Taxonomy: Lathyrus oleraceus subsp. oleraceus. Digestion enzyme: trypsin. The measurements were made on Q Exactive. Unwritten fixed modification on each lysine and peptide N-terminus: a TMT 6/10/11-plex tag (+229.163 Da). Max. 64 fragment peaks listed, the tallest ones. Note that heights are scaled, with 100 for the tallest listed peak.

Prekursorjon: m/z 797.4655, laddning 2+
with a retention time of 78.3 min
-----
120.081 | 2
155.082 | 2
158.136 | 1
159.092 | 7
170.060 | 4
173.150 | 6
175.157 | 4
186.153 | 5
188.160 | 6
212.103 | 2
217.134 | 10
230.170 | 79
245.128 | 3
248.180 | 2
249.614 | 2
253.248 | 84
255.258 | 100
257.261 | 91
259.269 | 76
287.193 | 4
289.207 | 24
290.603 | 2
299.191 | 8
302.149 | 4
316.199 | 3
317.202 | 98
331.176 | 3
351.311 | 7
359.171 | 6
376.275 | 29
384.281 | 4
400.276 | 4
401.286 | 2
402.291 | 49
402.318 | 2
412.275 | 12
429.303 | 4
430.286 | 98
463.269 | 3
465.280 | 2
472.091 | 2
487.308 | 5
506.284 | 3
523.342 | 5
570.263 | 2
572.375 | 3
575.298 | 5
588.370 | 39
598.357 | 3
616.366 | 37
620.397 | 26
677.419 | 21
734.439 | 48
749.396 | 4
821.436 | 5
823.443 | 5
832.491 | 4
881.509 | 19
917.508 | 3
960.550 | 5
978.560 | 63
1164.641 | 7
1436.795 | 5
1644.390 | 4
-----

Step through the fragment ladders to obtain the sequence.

The precursor appears at m/z 797.4655 with charge 2+; its neutral mass is 1592.916 Da.

In the y series, reading runs from the C-terminus and begins at water plus a proton (19.018):
y1 376.275: +357.257 = K(+229.16)
y2 523.342: +147.067 = F
y3 620.397: +97.055 = P
y4 677.419: +57.022 = G
y5 734.439: +57.020 = G
y6 881.509: +147.070 = F
y7 978.560: +97.051 = P
y8 1164.641: +186.081 = W
MH+ exceeds the last y ion by 429.28, corresponding to a mass that would fit L/I + S, or T + V, after taking off the terminal +229.16

In the b series, reading runs from the N-terminus and begins at a proton (1.007):
b1 317.202: +316.195 = S with the terminal +229.16
b2 430.286: +113.084 = L/I
b3 616.366: +186.080 = W
b(n) 917.508: +301.142 = a gap, not read here

The peptide matched here is SLWPFGGPFK; its mass is calculated as 1592.912 Da. Caveat: nothing in these steps tells L from I.

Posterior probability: 99%
Matched peaks: immonium F 120.081 | int GP 155.082 | immonium W 159.092 | int GGP 212.103 | int PF-CO 217.134 | cleaved tag 230.170 | int PF 245.128 | a_1 289.207 | int PFG 302.149 | b_1 317.202 | int PFGG 359.171 | y_1 376.275 | a_2 402.291 | b_2-H2O 412.275 | b_2 430.286 | y_2 523.342 | a_3 588.370 | b_3-H2O 598.357 | b_3 616.366 | y_3 620.397 | y_4 677.419 | y_5 734.439 | y_6 881.509 | b_6 917.508 | y_7 978.560 | y_8 1164.641